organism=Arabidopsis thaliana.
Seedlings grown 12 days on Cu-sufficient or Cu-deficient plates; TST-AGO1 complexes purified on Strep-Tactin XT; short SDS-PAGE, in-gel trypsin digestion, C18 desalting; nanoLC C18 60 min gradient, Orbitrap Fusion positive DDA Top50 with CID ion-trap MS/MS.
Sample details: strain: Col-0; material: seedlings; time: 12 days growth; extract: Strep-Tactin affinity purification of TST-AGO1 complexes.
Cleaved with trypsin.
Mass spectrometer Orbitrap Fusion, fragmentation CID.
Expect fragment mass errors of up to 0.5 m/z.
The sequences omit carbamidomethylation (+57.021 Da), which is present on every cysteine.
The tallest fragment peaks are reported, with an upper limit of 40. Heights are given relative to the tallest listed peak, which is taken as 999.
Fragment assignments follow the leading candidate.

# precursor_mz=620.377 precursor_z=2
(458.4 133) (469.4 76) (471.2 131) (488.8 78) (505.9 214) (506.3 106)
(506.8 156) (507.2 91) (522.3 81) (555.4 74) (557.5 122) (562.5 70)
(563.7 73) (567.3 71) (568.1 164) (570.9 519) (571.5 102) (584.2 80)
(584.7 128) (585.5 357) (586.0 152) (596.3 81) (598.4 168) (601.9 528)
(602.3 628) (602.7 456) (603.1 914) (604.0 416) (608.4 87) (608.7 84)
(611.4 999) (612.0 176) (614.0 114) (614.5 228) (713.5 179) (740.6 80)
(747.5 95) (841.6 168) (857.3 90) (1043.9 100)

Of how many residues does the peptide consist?
Peptide length = 12 residues.

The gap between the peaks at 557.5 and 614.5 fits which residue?
Observed difference: 57.0. Matching residue: glycine (G). Residue mass: 57.0.

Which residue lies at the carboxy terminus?
Arginine, symbol R.

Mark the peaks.
458.4	y4
557.5	y5
614.5	y6
713.5	y7
841.6	y8
522.3	y10++
570.9	y11++
608.4	b6-H2O
598.4	a6
611.4	parent-H2O++

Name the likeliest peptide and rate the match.
VPSDKVGVIIGR - 99%

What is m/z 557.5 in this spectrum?
At m/z 557.5 the ion is y5, which denotes the last 5 residues (VIIGR), charge 1+.

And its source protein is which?
(thale cress) hypothetical protein (AT9943_LOCUS2835, A0A7G2DXR5), residues 319 to 330; it is shared, with other genes numbering 5.

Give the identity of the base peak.
You are looking at parent-H2O++ at m/z 611.4, which corresponds to the whole peptide after loss of water.

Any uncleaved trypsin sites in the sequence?
The missed-cleavage count is 1, with no cut after K5.